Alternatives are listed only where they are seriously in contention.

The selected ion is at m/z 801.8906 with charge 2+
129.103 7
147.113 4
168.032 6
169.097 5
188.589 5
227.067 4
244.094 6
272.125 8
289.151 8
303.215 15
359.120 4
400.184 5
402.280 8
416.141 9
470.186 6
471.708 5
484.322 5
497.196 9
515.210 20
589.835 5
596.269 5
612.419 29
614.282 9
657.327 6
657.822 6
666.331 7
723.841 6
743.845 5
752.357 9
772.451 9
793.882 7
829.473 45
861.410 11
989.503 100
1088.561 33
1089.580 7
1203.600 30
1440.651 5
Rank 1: VGDQDVC[Carbamidomethyl]GC[Carbamidomethyl]PLVRK - 0.99
Modified residues: carbamidomethylation on C7 and carbamidomethylation on C9
Formula: C65H111N21O22S2
Calculated mass: 1601.7654 Da
Matched intensity: 77%
Bond coverage: 12 of 13
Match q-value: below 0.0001
Protein match: CXXC-type zinc finger protein 1 (LOC113498880, A0A7E5W2I5)
Species: Trichoplusia ni
Residues the ladder does not order: P10-L11
What each peak is: 129.103 is a2, 147.113 is y1, 244.094 is int(DQ), 272.125 is b3, 303.215 is y2, 359.120 is int(DQD), 400.184 is b4, 402.280 is y3, 416.141 is int(GDQD), 497.196 is b5-18, 515.210 is b5, 596.269 is b6-18, 612.419 is y5, 614.282 is b6, 657.327 is y11-18^2, 657.822 is y11-17^2, 666.331 is y11^2, 723.841 is y12^2, 743.845 is y13-17^2, 752.357 is y13^2, 772.451 is y6, 829.473 is y7, 989.503 is y8, 1203.600 is y10

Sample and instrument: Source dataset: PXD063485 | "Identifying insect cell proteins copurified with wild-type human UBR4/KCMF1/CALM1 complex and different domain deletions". Organism of origin: Trichoplusia ni. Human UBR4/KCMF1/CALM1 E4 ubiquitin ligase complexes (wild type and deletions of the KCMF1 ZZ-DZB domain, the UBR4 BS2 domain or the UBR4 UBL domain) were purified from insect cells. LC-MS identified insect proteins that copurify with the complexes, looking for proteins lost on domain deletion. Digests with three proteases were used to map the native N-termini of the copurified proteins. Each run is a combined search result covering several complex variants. The sample: strain: High Five cells; material: purified recombinant human UBR4/KCMF1/CALM1 complex with copurified insect proteins; extract: HisTrap affinity and size-exclusion purification. Digestion of the proteins employed trypsin. These are HCD spectra acquired on Orbitrap Exploris 480.